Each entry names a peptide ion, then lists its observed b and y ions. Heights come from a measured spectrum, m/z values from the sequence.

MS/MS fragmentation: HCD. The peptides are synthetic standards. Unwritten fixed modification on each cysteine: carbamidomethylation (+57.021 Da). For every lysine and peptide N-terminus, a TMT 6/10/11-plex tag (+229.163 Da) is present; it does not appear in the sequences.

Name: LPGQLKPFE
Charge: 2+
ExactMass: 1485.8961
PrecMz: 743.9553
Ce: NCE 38
peakList:
  - [343.254, 100, "b(1)"]
  - [1144.656, 47, "y(8)"]
  - [548.368, 34, "b(6)^2"]
  - [749.440, 18, "y(4)"]
  - [392.182, 13, "y(3)"]
  - [625.387, 9, "b(4)"]
  - [738.471, 8, "b(5)"]
  - [572.832, 7, "y(8)^2"]
  - [670.429, 5, "b(8)^2"]
  - [862.524, 5, "y(5)"]
  - [295.129, 4, "y(2)"]
  - [990.582, 3, "y(6)"]
  - [1047.604, 3, "y(7)"]
  - [440.307, 2, "b(2)"]
  - [497.328, 2, "b(3)"]
  - [596.895, 2, "b(7)^2"]
  - [1095.729, 2, "b(6)"]

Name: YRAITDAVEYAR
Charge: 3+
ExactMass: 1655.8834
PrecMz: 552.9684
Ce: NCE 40
peakList:
  - [475.269, 100, "b(6)^2"]
  - [175.119, 67, "y(1)"]
  - [708.367, 58, "y(6)"]
  - [624.843, 43, "b(9)^2"]
  - [510.787, 39, "b(7)^2"]
  - [409.219, 31, "y(3)"]
  - [538.262, 31, "y(4)"]
  - [560.322, 26, "b(8)^2"]
  - [275.171, 23, "b(2)^2"]
  - [637.330, 22, "y(5)"]
  - [823.394, 21, "y(7)"]
  - [924.442, 21, "y(8)"]
  - [949.530, 18, "b(6)"]
  - [1020.568, 13, "b(7)"]
  - [1108.563, 9, "y(10)"]
  - [246.156, 8, "y(2)"]
  - [393.234, 8, "b(1)"]
  - [1248.679, 8, "b(9)"]
  - [1037.526, 7, "y(9)"]
  - [310.690, 6, "b(3)^2"]
  - [417.755, 5, "b(5)^2"]
  - [706.375, 4, "b(10)^2"]
  - [741.893, 4, "b(11)^2"]
  - [1119.636, 4, "b(8)"]
  - [367.232, 3, "b(4)^2"]
  - [549.335, 2, "b(2)"]
  - [834.503, 2, "b(5)"]
  - [632.836, 1, "y(11)^2"]

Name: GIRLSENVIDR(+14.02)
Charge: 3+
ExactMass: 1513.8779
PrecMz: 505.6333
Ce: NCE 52
peakList:
  - [189.135, 100, "y(1)"]
  - [287.192, 31, "b(1)"]
  - [400.276, 27, "b(2)"]
  - [304.162, 12, "y(2)"]
  - [417.246, 12, "y(3)"]
  - [500.293, 12, "b(7)^2"]
  - [443.271, 9, "b(6)^2"]
  - [278.692, 8, "b(3)^2"]
  - [630.357, 7, "y(5)"]
  - [516.314, 5, "y(4)"]
  - [846.432, 5, "y(7)"]
  - [999.578, 4, "b(7)"]
  - [378.750, 3, "b(5)^2"]
  - [759.400, 3, "y(6)"]
  - [335.234, 2, "b(4)^2"]
  - [959.516, 2, "y(8)"]
  - [885.536, 1, "b(6)"]

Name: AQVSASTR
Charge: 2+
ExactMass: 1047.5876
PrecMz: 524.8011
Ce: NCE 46
peakList:
  - [175.119, 100, "y(1)"]
  - [429.266, 97, "b(2)"]
  - [615.366, 61, "b(4)"]
  - [301.207, 51, "b(1)"]
  - [528.334, 46, "b(3)"]
  - [686.403, 29, "b(5)"]
  - [521.268, 18, "y(5)"]
  - [276.167, 15, "y(2)"]
  - [620.336, 15, "y(6)"]
  - [748.395, 12, "y(7)"]
  - [773.435, 10, "b(6)"]
  - [363.199, 8, "y(3)"]
  - [434.236, 7, "y(4)"]